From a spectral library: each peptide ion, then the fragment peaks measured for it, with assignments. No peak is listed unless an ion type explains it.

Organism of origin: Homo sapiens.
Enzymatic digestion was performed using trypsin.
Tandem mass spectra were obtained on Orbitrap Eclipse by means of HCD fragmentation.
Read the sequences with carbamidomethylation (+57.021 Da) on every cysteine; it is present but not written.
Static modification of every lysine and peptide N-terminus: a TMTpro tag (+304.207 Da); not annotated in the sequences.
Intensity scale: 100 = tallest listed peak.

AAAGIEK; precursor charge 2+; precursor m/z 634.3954
305.214 52 (whole tag)
348.256 17 (a1)
376.250 44 (b1)
447.287 39 (b2)
451.319 100 (y1)
490.330 18 (a3)
518.324 51 (b3)
575.346 26 (b4)
580.361 59 (y2)
625.882 14 (parent-17^2)
660.435 15 (a5)
688.429 56 (b5)
750.466 51 (y4)
817.472 74 (b6)
821.503 24 (y5)
892.539 27 (y6)
Estimated confidence: near certain, 99%